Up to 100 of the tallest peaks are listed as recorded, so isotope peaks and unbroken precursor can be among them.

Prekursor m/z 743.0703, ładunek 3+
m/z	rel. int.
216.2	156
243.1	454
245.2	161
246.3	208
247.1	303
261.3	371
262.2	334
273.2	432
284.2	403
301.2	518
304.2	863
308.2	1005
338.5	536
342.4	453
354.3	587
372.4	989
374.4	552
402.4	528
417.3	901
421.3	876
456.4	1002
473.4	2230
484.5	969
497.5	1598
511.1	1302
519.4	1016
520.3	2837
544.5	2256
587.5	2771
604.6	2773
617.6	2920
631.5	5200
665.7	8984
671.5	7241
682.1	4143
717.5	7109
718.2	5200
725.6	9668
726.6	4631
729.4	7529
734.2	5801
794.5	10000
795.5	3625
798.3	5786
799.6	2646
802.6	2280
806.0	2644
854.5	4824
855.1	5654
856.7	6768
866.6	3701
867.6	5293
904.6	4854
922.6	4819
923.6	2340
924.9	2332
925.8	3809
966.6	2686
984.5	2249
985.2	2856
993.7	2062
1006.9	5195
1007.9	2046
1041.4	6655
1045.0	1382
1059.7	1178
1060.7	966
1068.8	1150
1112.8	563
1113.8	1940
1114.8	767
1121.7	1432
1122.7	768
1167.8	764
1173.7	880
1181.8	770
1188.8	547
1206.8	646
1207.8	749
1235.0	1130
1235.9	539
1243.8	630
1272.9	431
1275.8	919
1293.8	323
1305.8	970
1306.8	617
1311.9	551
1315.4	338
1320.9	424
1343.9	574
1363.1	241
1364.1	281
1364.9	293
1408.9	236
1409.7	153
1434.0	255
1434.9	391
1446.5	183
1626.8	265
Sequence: SGYLVITSDKGLAGAYSANVLK
Estimated confidence: 99%
Runners-up: none found
Mods: none | Molecular formula: C100H163N25O32 | Matched intensity: 35% | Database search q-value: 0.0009 | Protein: ATP synthase gamma chain (atpG, A6QIU8) | Location: 76-97 | Species: Staphylococcus aureus | Precursor neutral mass: 2226.189 Da | Residues whose order the peaks leave open: S1-Y3, T7-G11, N19-V20
Interpreted peaks: b3+ = 308.2, y3-NH3+ = 342.4, b4+ = 421.3, y4-NH3+ = 456.4, y4+ = 473.4, y10++ = 497.5, b5+ = 520.3, y5+ = 544.5, y6+ = 631.5, b14++ = 682.1, b15++ = 717.5, y7+ = 794.5, y7+ isotope = 795.5, y16++ = 798.3, y17++ = 854.5, y9+ = 922.6, y9+ isotope = 923.6, b20++ = 984.5, y10+ = 993.7, b21++ = 1041.4, b11+ = 1121.7, b11+ isotope = 1122.7, b12+ = 1235.0, b12+ isotope = 1235.9, b13+ = 1305.8, b13+ isotope = 1306.8, b15+ = 1434.0

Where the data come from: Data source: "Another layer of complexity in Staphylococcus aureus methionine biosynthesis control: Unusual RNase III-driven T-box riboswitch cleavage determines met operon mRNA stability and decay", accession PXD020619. The sample derives from Staphylococcus aureus subsp. aureus str. Newman. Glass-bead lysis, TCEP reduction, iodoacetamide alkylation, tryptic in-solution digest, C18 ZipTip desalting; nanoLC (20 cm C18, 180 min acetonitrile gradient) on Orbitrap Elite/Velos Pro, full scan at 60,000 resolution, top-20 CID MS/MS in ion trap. Sample conditions: strain: Newman; material: cells; medium: chemically defined medium without methionine; treatment: methionine addition after methionine deprivation; dose: 10 mM methionine. Digestion protease: trypsin. Low-resolution MS/MS; allow 0.5 m/z on fragment masses.